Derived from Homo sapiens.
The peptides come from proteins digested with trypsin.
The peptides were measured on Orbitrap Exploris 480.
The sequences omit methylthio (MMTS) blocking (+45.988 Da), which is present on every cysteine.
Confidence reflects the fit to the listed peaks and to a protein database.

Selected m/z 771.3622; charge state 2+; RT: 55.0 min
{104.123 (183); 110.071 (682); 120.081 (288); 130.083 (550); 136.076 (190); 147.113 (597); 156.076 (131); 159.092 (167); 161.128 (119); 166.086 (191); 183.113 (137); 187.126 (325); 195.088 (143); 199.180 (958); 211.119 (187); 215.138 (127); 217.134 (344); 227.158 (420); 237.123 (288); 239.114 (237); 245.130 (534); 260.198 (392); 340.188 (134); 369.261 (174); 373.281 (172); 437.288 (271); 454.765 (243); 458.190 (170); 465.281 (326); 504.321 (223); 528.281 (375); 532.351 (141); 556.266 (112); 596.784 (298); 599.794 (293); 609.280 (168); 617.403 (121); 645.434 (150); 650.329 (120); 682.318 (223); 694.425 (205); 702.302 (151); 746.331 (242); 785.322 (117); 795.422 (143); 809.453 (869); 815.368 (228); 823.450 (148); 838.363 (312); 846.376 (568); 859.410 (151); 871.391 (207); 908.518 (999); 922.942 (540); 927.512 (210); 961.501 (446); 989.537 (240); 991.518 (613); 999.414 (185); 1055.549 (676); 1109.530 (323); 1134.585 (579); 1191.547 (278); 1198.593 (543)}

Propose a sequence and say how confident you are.
LVRPEVDVM[Oxidation]CTAF, high

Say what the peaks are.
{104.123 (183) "n/a"; 110.071 (682) "n/a"; 120.081 (288) "imm F"; 130.083 (550) "n/a"; 136.076 (190) "n/a"; 147.113 (597) "n/a"; 156.076 (131) "n/a"; 159.092 (167) "n/a"; 161.128 (119) "n/a"; 166.086 (191) "y1"; 183.113 (137) "n/a"; 187.126 (325) "n/a"; 195.088 (143) "n/a"; 199.180 (958) "n/a"; 211.119 (187) "n/a"; 215.138 (127) "n/a"; 217.134 (344) "n/a"; 227.158 (420) "n/a"; 237.123 (288) "y2"; 239.114 (237) "n/a"; 245.130 (534) "n/a"; 260.198 (392) "n/a"; 340.188 (134) "n/a"; 369.261 (174) "b3"; 373.281 (172) "n/a"; 437.288 (271) "n/a"; 454.765 (243) "b8++"; 458.190 (170) "n/a"; 465.281 (326) "n/a"; 504.321 (223) "n/a"; 528.281 (375) "b9++"; 532.351 (141) "n/a"; 556.266 (112) "n/a"; 596.784 (298) "n/a"; 599.794 (293) "n/a"; 609.280 (168) "n/a"; 617.403 (121) "n/a"; 645.434 (150) "n/a"; 650.329 (120) "n/a"; 682.318 (223) "n/a"; 694.425 (205) "b6"; 702.302 (151) "n/a"; 746.331 (242) "n/a"; 785.322 (117) "n/a"; 795.422 (143) "n/a"; 809.453 (869) "b7"; 815.368 (228) "n/a"; 823.450 (148) "n/a"; 838.363 (312) "n/a"; 846.376 (568) "n/a"; 859.410 (151) "n/a"; 871.391 (207) "n/a"; 908.518 (999) "b8"; 922.942 (540) "n/a"; 927.512 (210) "n/a"; 961.501 (446) "n/a"; 989.537 (240) "n/a"; 991.518 (613) "n/a"; 999.414 (185) "n/a"; 1055.549 (676) "b9"; 1109.530 (323) "n/a"; 1134.585 (579) "n/a"; 1191.547 (278) "n/a"; 1198.593 (543) "n/a"}

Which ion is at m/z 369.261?
What appears at m/z 369.261 is b3, namely the first 3 residues (LVR), charge 1+.

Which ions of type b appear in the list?
b3, b6, b7, b8 and b9.

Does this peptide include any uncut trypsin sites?
No, none.

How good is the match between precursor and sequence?
theoretical_mz=771.3617; error=+0.7 ppm.